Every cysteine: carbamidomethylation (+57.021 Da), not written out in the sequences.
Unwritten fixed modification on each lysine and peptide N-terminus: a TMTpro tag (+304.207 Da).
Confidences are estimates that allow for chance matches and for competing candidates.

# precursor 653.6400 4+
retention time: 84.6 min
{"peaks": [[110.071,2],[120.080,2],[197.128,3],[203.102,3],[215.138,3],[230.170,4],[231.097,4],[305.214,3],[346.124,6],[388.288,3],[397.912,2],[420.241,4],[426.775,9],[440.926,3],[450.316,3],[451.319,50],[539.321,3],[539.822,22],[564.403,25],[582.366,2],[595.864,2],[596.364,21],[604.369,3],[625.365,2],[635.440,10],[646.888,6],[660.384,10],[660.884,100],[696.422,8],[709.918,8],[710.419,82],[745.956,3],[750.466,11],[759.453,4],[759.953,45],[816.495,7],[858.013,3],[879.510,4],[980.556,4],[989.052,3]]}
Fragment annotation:
451.32 → y1
564.40 → y2
635.44 → y3
750.47 → y4
879.51 → y5
980.56 → y6
420.24 → b1
426.78 → b2(2+)
539.82 → b4(2+)
596.36 → b5(2+)
660.88 → b6(2+)
710.42 → b7(2+)
759.95 → b8(2+)
816.50 → b9(2+)
989.05 → b12(2+)
858.01 → b10-H2O(2+)
197.13 → internal LT-H2O
203.10 → internal TE-CO
215.14 → internal LT
231.10 → internal TE
346.12 → internal TED
305.21 → intact tag
Best match: DKPELEVVLTEDALK
Conf.: 0.99
Runners-up: none found
Monoisotopic mass: 2610.5302 Da | Precursor mass error: +0.3 ppm | Explained intensity: 86% | Cleavages seen: 13 of 14 | Species: Homo sapiens | Residues the ladder does not order: P3-E4

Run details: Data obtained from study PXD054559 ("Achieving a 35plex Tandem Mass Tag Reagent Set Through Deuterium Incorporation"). The sample was prepared from Homo sapiens. Protein cleavage by trypsin. Dissociation method: HCD.